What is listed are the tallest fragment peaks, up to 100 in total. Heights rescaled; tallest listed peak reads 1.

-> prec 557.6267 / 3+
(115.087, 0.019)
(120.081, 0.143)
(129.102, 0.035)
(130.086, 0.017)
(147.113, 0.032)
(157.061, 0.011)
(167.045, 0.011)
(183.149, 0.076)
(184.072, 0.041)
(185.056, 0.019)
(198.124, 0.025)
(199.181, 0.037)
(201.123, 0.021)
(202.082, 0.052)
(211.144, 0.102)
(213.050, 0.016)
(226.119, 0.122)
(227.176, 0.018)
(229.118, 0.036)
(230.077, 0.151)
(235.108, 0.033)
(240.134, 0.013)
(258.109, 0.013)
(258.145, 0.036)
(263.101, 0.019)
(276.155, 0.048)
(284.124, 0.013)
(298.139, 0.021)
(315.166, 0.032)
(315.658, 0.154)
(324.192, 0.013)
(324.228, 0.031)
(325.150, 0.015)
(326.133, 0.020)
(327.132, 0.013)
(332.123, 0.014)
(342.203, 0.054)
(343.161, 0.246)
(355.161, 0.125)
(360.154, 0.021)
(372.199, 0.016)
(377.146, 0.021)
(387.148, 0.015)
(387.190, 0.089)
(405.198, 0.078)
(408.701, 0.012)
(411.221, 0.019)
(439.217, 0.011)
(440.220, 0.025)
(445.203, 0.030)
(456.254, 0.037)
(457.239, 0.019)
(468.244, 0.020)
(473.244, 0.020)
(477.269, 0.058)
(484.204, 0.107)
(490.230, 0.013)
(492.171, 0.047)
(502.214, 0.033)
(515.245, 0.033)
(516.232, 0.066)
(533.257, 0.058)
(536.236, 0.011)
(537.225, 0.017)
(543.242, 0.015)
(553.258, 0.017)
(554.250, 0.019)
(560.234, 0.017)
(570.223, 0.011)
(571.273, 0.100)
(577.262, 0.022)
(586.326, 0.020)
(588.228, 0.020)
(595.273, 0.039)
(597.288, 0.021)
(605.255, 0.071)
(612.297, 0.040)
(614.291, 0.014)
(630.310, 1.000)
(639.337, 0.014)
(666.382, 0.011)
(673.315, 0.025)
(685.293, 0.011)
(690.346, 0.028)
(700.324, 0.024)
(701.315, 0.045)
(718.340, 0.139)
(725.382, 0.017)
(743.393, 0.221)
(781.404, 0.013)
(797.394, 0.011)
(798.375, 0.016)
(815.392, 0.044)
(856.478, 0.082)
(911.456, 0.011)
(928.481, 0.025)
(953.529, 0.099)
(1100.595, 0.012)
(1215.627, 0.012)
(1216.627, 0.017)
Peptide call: NDLIDFPLLPQEEK, 99%
Precursor mass error: +1.2 ppm
Intensity explained: 83%
Source protein: Zinc finger protein 610 (ZNF610, Q8N9Z0)
Position in protein: 181-194
Precursor neutral mass: 1669.858 Da
Fragment matches:
mz,ion
147.113,y1
276.155,y2
405.198,y3
533.257,y4
630.310,y5
315.658,y5++
743.393,y6
372.199,y6++
856.478,y7
953.529,y8
477.269,y8++
1100.595,y9
1215.627,y10
230.077,b2
343.161,b3
571.273,b5
718.340,b6
815.392,b7
928.481,b8
129.102,y1-H2O
130.086,y1-NH3
258.145,y2-H2O
387.190,y3-H2O
515.245,y4-H2O
516.232,y4-NH3
612.297,y5-H2O
725.382,y6-H2O
213.050,b2-NH3
325.150,b3-H2O
326.133,b3-NH3
439.217,b4-NH3
553.258,b5-H2O
554.250,b5-NH3
700.324,b6-H2O
701.315,b6-NH3
911.456,b8-NH3
202.082,a2
315.166,a3
690.346,a6
183.149,int(PL-CO)
198.124,int(PQ-CO)
199.181,int(LI-CO)
201.123,int(DL-CO)
211.144,int(PL)
226.119,int(PQ)
227.176,int(LI)
229.118,int(DL)
235.108,int(DF-CO)
258.109,int(QE)
263.101,int(DF)
324.228,int(PLL)
342.203,int(DLI)
355.161,int(PQE)
360.154,int(DFP)
468.244,int(LPQE)
484.204,int(PQEE)
120.081,Imm-F
1216.627,y10 M+1

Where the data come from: Sample organism: Homo sapiens. Digest: trypsin. Which fragmentation method? HCD.